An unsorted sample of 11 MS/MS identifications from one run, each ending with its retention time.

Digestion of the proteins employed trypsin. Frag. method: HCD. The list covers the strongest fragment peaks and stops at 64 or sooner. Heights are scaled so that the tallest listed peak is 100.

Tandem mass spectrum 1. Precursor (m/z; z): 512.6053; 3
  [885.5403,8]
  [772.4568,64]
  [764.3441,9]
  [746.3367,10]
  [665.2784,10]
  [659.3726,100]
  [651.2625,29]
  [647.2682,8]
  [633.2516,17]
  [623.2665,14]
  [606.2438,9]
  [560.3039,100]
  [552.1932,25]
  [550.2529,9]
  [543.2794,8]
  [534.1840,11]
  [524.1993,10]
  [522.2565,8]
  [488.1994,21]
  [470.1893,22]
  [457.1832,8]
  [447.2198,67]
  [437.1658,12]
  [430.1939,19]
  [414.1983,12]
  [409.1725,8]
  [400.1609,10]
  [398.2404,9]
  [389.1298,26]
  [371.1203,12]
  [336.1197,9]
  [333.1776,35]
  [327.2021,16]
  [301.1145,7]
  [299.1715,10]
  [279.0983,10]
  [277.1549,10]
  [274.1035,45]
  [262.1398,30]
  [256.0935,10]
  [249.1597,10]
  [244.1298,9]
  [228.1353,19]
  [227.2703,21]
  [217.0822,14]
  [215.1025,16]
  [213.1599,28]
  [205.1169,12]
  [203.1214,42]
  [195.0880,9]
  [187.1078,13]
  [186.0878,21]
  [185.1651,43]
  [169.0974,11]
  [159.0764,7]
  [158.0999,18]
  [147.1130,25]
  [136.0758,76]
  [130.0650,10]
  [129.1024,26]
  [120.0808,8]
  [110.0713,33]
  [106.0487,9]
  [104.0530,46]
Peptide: VDTGDYIIVLNADK - 99%
Identified fragments: 560.3039 (y5); 659.3726 (y6); 136.0758 (imm. Y); 447.2198 (y4); 772.4568 (y7); 274.1035 (int. DTG); 185.1651 (int. IV-CO); 333.1776 (y3); 262.1398 (y2); 651.2625 (b6); 213.1599 (int. IV); 389.1298 (int. DTGD); 129.1024 (y1-H2O); 147.1130 (y1); 470.1893 (b5-H2O); 488.1994 (b5); 186.0878 (int. NA); 430.1939 (y4-NH3); 228.1353 (int. LN); 633.2516 (b6-H2O); 215.1025 (b2); 327.2021 (int. VLN); 217.0822 (int. DT); 623.2665 (a6); 187.1078 (a2); 414.1983 (int. LNAD); 437.1658 (int. TGDY); 256.0935 (int. DTG-H2O); 746.3367 (b7-H2O); 279.0983 (int. DY); 249.1597 (int. YI-CO); 299.1715 (int. LNA); 277.1549 (int. YI); 336.1197 (int. GDY); 764.3441 (b7); 398.2404 (int. VLNA); 244.1298 (y2-H2O); 543.2794 (y5-NH3); 885.5403 (y8); 159.0764 (int. TG); 301.1145 (int. NAD)
RT: 52.1 min

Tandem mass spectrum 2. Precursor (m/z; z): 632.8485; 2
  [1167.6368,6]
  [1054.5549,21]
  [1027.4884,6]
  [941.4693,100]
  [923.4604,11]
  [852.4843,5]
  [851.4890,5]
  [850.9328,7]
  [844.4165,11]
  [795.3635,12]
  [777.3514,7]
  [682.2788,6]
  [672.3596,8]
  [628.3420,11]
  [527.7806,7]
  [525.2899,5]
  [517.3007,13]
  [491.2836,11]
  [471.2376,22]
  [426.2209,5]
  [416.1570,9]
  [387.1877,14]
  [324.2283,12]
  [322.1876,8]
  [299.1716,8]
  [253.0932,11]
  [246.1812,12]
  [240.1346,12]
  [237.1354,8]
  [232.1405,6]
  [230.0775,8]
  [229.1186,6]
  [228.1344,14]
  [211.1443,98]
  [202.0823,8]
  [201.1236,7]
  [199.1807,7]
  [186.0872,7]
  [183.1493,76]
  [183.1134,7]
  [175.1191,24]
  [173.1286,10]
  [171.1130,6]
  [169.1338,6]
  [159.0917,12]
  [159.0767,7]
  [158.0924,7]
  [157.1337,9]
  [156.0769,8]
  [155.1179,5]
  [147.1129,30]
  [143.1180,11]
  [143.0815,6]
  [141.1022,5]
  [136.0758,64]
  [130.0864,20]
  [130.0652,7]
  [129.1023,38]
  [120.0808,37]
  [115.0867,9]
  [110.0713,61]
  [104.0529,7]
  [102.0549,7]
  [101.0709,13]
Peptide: PLLPSEHSGSLK - 99%
Identified fragments: 941.4693 (y9); 211.1443 (b2); 183.1493 (a2); 110.0713 (imm. H); 129.1023 (y1-H2O); 147.1129 (y1); 471.2376 (y9 2+); 1054.5549 (y10); 130.0864 (y1-NH3); 324.2283 (b3); 923.4604 (y9-H2O); 491.2836 (y5); 628.3420 (y6); 844.4165 (y8); 173.1286 (int. SL-CO); 201.1236 (int. SL); 102.0549 (imm. E); 527.7806 (y10 2+); 183.1134 (int. SL-H2O); 1167.6368 (y11)
RT: 37.5 min

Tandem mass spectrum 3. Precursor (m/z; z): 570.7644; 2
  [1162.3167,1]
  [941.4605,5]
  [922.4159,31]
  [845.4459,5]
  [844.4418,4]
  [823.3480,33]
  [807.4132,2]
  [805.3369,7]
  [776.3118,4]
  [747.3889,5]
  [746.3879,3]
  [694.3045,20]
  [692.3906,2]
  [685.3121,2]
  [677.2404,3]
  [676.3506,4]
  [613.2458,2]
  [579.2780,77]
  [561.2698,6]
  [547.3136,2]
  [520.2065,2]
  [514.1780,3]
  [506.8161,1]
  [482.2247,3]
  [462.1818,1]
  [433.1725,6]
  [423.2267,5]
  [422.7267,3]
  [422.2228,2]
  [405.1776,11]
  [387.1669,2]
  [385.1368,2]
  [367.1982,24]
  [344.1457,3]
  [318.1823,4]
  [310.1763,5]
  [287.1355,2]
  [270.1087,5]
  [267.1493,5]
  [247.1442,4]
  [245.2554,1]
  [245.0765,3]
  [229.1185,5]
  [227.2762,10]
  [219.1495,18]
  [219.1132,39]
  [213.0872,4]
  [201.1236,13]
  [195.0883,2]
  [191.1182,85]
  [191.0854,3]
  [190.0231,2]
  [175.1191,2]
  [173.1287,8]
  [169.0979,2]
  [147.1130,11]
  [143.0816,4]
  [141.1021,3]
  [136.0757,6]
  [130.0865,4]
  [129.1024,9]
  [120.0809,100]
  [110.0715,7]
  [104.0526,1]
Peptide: AFVEDPDGYK - 99%
Identified fragments: 120.0809 (imm. F); 191.1182 (a2); 579.2780 (y5); 219.1132 (b2); 823.3480 (y7); 922.4159 (y8); 367.1982 (y3); 694.3045 (y6); 219.1495 (int. FV-CO); 201.1236 (int. VE-CO); 147.1130 (y1); 129.1024 (y1-H2O); 805.3369 (y7-H2O); 433.1725 (int. PDGY); 136.0757 (imm. Y); 561.2698 (y5-H2O); 229.1185 (int. VE); 270.1087 (int. PDG); 310.1763 (y2); 130.0865 (y1-NH3); 213.0872 (int. DP); 247.1442 (int. FV); 318.1823 (b3); 482.2247 (y4); 344.1457 (int. VED); 245.0765 (int. ED); 385.1368 (int. DPDG)
RT: 23.0 min

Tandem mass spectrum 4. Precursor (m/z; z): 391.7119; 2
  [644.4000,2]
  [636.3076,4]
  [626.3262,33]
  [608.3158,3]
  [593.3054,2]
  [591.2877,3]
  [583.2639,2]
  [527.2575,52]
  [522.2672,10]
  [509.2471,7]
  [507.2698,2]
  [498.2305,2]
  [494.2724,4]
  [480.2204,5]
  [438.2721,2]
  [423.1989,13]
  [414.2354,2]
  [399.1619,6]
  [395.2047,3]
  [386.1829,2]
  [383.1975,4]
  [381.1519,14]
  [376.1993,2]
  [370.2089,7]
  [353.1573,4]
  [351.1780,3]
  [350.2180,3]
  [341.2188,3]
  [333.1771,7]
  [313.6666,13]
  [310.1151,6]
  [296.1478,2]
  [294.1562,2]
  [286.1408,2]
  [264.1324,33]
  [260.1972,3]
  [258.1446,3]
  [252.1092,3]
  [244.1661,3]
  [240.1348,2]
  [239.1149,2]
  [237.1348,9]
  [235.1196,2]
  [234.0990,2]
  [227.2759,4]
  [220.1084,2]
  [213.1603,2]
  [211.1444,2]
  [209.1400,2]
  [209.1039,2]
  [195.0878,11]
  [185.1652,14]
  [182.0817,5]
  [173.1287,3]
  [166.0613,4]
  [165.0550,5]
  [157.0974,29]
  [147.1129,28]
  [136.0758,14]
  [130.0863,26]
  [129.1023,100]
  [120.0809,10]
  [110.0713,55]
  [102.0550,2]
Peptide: [Carbamyl]-IVHGGEK - 85%; else other - 15%
Identified fragments: 129.1023 (a1); 110.0713 (imm. H); 527.2575 (y5); 264.1324 (y5 2+); 626.3262 (y6); 157.0974 (b1); 147.1129 (y1); 130.0863 (y1-NH3); 381.1519 (int. HGGE); 313.6666 (y6 2+); 195.0878 (int. HG); 237.1348 (int. VH); 509.2471 (y5-H2O); 333.1771 (y3); 383.1975 (precursor-NH3 2+); 636.3076 (b6); 252.1092 (int. HGG); 258.1446 (y2-H2O); 608.3158 (y6-H2O); 351.1780 (int. VHGG); 294.1562 (int. VHG); 507.2698 (b5); 209.1400 (int. VH-CO); 102.0550 (imm. E)
RT: 8.4 min

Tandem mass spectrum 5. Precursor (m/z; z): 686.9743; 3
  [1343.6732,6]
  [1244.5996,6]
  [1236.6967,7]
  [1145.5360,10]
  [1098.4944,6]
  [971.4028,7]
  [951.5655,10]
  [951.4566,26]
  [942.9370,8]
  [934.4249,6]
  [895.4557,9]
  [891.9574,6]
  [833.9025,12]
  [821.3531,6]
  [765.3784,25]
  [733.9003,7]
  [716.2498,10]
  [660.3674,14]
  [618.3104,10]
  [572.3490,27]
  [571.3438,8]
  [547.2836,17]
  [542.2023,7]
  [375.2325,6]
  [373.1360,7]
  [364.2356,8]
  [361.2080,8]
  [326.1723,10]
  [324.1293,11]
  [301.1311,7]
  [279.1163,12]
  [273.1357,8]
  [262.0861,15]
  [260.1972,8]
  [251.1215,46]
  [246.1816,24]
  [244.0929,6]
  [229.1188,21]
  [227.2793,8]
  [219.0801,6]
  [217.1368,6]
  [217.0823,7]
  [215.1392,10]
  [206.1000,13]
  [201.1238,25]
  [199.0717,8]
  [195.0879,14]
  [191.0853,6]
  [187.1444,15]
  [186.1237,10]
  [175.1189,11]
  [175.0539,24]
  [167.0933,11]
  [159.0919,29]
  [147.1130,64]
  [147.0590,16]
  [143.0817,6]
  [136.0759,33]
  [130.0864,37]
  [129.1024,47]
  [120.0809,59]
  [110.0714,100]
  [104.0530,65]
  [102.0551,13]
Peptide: [Carbamyl]-MSMGHEVVGHWFNEEVK - 90%
Identified fragments: 110.0714 (imm. H); 104.0530 (imm. M); 147.1130 (y1); 120.0809 (imm. F); 129.1024 (y1-H2O); 130.0864 (y1-NH3); 159.0919 (imm. W); 951.4566 (y7); 201.1238 (int. EV-CO); 765.3784 (y6); 246.1816 (y2); 175.0539 (b1); 229.1188 (int. EV); 147.0590 (a1); 262.0861 (b2); 195.0879 (int. GH); 102.0551 (imm. E); 833.9025 (y14 2+); 167.0933 (int. GH-CO); 324.1293 (int. GHE); 716.2498 (b6); 1145.5360 (y9); 618.3104 (y5); 942.9370 (y16 2+); 373.1360 (int. NEE); 971.4028 (b9); 934.4249 (y7-NH3); 219.0801 (int. SM); 1343.6732 (y11); 1244.5996 (y10); 244.0929 (int. NE); 191.0853 (int. SM-CO)
RT: 51.3 min

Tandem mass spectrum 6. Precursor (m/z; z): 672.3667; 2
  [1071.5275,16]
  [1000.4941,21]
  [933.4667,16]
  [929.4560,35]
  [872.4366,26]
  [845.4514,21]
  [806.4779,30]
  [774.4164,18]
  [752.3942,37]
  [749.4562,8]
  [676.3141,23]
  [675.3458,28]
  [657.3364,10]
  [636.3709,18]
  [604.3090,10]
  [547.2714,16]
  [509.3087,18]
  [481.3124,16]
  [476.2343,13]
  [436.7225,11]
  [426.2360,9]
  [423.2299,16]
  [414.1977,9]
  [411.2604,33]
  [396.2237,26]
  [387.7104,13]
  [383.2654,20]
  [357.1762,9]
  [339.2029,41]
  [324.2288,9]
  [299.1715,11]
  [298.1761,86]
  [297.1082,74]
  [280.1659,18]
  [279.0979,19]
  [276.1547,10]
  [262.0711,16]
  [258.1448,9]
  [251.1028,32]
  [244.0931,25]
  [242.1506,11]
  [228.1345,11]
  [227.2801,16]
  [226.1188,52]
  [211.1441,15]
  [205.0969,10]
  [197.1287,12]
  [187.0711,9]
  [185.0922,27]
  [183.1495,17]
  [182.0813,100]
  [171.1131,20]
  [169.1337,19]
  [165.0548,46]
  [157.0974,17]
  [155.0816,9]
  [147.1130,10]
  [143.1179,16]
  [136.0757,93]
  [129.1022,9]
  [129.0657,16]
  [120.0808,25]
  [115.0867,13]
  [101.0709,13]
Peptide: SPLLPQLGLGADY - 99%
Identified fragments: 182.0813 (y1); 136.0757 (imm. Y); 298.1761 (b3); 297.1082 (y2); 339.2029 (int. LPQ); 411.2604 (b4); 806.4779 (b8); 185.0922 (b2); 396.2237 (int. PQLG); 244.0931 (int. GAD); 383.2654 (a4); 279.0979 (y2-H2O); 509.3087 (int. PQLGL); 636.3709 (b6); 280.1659 (b3-H2O); 157.0974 (a2); 933.4667 (y9); 101.0709 (imm. Q); 228.1345 (int. GLG); 299.1715 (int. QLG); 242.1506 (int. LGA); 324.2288 (int. PLL); 357.1762 (int. LGAD); 749.4562 (b7)
RT: 73.1 min

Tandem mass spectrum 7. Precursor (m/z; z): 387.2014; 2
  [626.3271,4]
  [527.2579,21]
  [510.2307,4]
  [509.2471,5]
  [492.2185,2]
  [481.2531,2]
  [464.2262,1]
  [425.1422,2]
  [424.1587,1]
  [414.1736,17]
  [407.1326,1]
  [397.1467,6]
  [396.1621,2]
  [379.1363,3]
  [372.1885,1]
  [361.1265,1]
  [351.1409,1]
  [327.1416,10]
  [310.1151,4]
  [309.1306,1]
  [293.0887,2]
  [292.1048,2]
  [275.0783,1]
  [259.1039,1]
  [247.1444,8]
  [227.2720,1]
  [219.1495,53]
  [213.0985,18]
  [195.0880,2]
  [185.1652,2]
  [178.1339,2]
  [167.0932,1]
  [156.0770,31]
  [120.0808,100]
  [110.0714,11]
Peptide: FVLSNGH - 99%
Identified fragments: 120.0808 (imm. F); 219.1495 (a2); 156.0770 (y1); 527.2579 (y5); 213.0985 (y2); 414.1736 (y4); 110.0714 (imm. H); 327.1416 (y3); 247.1444 (b2); 397.1467 (y4-NH3); 509.2471 (y5-H2O); 510.2307 (y5-NH3); 626.3271 (y6); 310.1151 (y3-NH3); 396.1621 (y4-H2O); 195.0880 (y2-H2O); 372.1885 (int. LSNG); 259.1039 (int. SNG); 309.1306 (y3-H2O)
RT: 15.5 min

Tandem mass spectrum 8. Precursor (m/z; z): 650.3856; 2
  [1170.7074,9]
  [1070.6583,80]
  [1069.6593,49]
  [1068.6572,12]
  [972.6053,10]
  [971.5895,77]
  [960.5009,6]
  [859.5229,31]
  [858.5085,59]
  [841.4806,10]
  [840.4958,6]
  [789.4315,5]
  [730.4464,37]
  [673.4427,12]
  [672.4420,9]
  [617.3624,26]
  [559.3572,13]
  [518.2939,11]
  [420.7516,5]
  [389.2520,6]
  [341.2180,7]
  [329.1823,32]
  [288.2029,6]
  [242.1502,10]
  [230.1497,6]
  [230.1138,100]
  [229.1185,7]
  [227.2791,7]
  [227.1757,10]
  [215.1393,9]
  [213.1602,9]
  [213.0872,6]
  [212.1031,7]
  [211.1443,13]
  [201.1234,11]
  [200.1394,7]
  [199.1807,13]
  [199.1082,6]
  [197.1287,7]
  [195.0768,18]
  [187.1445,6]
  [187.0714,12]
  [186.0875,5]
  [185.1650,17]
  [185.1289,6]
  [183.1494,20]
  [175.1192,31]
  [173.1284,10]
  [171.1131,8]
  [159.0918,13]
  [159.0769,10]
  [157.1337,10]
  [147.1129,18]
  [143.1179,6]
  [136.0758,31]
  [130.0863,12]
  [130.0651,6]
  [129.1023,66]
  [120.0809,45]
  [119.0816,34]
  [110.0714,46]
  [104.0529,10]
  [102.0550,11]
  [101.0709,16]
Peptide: TQVLQLVETLR - 99%
Identified fragments: 230.1138 (b2); 1070.6583 (y9); 971.5895 (y8); 858.5085 (y7); 730.4464 (y6); 329.1823 (b3); 175.1192 (y1); 617.3624 (y5); 185.1650 (int. VL-CO); 101.0709 (imm. Q); 201.1234 (int. VE-CO); 102.0550 (imm. E); 518.2939 (y4); 242.1502 (int. LQ); 841.4806 (y7-NH3); 215.1393 (int. TL); 213.1602 (int. VL); 197.1287 (int. TL-H2O); 212.1031 (b2-H2O); 229.1185 (int. VE); 341.2180 (int. QVL); 213.0872 (b2-NH3); 840.4958 (y7-H2O); 389.2520 (y3); 187.1445 (int. TL-CO); 288.2029 (y2); 420.7516 (y7-H2O 2+)
RT: 55.4 min

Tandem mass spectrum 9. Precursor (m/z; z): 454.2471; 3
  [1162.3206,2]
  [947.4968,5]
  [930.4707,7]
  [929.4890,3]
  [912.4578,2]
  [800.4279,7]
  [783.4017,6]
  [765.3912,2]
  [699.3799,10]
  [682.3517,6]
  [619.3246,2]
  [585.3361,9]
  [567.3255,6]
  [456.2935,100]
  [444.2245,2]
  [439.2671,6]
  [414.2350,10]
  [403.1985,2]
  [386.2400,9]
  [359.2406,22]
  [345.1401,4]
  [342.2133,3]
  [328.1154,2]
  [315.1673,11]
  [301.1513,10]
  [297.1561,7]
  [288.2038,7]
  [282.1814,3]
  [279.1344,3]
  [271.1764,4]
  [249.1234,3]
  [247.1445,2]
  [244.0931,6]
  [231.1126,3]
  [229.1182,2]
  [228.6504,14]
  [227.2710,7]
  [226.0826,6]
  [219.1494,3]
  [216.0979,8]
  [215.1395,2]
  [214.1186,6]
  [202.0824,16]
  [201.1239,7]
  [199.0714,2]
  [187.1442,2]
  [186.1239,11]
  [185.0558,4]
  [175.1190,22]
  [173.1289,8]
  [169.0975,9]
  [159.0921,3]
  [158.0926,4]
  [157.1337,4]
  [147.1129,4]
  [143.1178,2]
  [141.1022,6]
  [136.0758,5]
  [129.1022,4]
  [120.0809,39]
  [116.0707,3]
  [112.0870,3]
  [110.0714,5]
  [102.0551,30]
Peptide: ISNVFTNEPALR - 99%
Identified fragments: 456.2935 (y4); 120.0809 (imm. F); 102.0551 (imm. E); 175.1190 (y1); 359.2406 (y3); 202.0824 (int. SN); 228.6504 (y4 2+); 186.1239 (int. NV-CO); 315.1673 (b3); 699.3799 (y6); 301.1513 (int. SNV); 414.2350 (b4); 169.0975 (int. PA); 585.3361 (y5); 386.2400 (a4); 216.0979 (int. TN); 173.1289 (a2); 930.4707 (y8-NH3); 201.1239 (b2); 800.4279 (y7); 288.2038 (y2); 297.1561 (b3-H2O); 141.1022 (int. PA-CO); 439.2671 (y4-NH3); 226.0826 (int. NE-H2O); 244.0931 (int. NE); 682.3517 (y6-NH3); 214.1186 (int. NV); 783.4017 (y7-NH3); 567.3255 (y5-H2O); 947.4968 (y8); 271.1764 (y2-NH3); 158.0926 (y1-NH3); 345.1401 (int. TNE); 929.4890 (y8-H2O); 219.1494 (int. VF-CO); 112.0870 (imm. R-NH3); 249.1234 (int. FT); 282.1814 (int. PAL); 231.1126 (int. FT-H2O); 342.2133 (y3-NH3); 247.1445 (int. VF)
RT: 37.1 min

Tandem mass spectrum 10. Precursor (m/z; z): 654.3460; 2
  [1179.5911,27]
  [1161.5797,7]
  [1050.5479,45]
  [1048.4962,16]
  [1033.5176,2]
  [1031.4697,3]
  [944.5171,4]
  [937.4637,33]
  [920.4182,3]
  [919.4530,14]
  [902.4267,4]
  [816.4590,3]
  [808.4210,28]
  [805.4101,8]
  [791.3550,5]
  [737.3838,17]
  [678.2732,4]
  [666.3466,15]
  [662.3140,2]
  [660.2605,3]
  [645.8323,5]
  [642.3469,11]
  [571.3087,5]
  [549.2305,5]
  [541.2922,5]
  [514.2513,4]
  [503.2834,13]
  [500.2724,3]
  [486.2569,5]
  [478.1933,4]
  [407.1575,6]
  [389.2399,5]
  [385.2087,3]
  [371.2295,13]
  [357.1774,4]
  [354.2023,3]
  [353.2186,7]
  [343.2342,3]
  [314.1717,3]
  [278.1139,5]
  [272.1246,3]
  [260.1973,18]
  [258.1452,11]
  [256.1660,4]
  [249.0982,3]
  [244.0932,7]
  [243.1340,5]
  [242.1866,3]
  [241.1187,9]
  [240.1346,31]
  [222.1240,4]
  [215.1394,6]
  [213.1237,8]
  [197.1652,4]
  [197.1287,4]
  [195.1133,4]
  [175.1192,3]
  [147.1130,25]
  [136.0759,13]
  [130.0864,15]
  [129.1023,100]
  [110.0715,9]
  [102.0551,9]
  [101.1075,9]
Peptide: KEIEAAYNELK - 99%
Identified fragments: 129.1023 (y1-H2O); 1050.5479 (y9); 937.4637 (y8); 240.1346 (b2-H2O); 808.4210 (y7); 1179.5911 (y10); 147.1130 (y1); 260.1973 (y2); 737.3838 (y6); 1048.4962 (b9); 130.0864 (y1-NH3); 666.3466 (y5); 919.4530 (b8); 371.2295 (b3); 503.2834 (y4); 136.0759 (imm. Y); 258.1452 (b2); 642.3469 (b6); 241.1187 (b2-NH3); 102.0551 (imm. E); 101.1075 (a1); 805.4101 (b7); 1161.5797 (b10); 353.2186 (b3-H2O); 244.0932 (int. NE); 407.1575 (int. YNE); 215.1394 (int. EI-CO); 645.8323 (precursor-NH3 2+); 243.1340 (int. EI); 571.3087 (b5); 278.1139 (int. YN); 389.2399 (y3); 486.2569 (y4-NH3); 478.1933 (int. AYNE); 357.1774 (int. NEL); 902.4267 (b8-NH3); 314.1717 (int. IEA); 500.2724 (b4); 1031.4697 (b9-NH3); 385.2087 (int. IEAA); 343.2342 (a3); 354.2023 (b3-NH3); 272.1246 (int. EAA); 242.1866 (y2-H2O); 1033.5176 (y9-NH3)
RT: 18.2 min

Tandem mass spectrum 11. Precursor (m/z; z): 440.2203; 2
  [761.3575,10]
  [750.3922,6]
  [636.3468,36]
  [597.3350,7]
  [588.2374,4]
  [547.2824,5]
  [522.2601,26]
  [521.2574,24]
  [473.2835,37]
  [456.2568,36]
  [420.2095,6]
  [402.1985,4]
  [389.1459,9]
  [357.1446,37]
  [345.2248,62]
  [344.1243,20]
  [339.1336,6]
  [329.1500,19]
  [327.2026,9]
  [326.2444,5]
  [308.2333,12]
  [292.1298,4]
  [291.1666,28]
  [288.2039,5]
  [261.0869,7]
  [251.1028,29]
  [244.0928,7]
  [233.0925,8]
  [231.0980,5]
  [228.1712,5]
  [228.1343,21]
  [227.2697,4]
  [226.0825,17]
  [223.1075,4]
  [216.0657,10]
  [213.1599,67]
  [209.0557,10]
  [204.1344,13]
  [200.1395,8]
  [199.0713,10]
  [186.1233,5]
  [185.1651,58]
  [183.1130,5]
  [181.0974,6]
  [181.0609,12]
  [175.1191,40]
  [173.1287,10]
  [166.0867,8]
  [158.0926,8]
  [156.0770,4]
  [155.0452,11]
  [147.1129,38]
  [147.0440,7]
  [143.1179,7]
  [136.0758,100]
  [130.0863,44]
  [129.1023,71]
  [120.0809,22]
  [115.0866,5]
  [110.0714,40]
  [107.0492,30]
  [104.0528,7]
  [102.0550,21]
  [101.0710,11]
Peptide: ENYQGIR - 99%
Identified fragments: 136.0758 (imm. Y); 345.2248 (y3); 175.1191 (y1); 473.2835 (y4); 456.2568 (y4-NH3); 636.3468 (y5); 102.0550 (a1); 226.0825 (b2-H2O); 101.0710 (imm. Q); 389.1459 (b3-H2O); 158.0926 (y1-NH3); 244.0928 (b2); 750.3922 (y6); 288.2039 (y2)
RT: 8.9 min